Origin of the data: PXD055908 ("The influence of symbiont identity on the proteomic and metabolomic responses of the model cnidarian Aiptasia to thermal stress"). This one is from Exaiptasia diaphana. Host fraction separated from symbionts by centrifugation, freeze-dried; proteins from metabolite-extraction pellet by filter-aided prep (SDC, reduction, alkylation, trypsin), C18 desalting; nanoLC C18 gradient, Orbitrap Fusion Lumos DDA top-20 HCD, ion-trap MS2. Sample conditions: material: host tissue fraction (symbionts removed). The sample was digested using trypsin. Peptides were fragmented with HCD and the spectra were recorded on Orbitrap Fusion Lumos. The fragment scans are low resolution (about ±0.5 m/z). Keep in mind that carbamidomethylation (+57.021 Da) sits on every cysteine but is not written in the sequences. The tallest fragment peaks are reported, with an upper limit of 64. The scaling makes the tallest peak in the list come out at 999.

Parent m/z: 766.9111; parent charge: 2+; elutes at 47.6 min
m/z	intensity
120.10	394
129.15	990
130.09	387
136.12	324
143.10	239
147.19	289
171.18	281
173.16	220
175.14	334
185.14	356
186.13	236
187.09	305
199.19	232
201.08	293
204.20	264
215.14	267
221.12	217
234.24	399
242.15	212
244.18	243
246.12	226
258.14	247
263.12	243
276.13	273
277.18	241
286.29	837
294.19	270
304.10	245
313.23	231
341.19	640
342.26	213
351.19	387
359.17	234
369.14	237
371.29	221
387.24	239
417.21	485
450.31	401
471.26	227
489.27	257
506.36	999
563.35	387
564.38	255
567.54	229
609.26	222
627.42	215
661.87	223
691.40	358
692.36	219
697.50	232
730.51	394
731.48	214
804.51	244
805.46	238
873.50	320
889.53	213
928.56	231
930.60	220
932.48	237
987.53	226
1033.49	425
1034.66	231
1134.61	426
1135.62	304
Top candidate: IGDLTTQLQITDSK - 0.99
Mods: none
Elemental formula: C65H113N17O25
Monoisotopic mass: 1531.8094 Da
Precursor mass error: -1.1 ppm
Explained intensity: 32%
Bond coverage: 11 of 13
Taxon: Exaiptasia diaphana
Residues the ladder does not order: I1-G2, T11-D12
Peak assignments:
y1-H2O: 129.15
b3: 286.29
y10: 1134.61
y9: 1033.49
y4: 450.31
y2: 234.24
y5: 563.35
y6: 691.40
y10 M+1: 1135.62
y1: 147.19
b2: 171.18
a3: 258.14
y7: 804.51
a2: 143.10
y8: 932.48
y9 M+1: 1034.66
a4: 371.29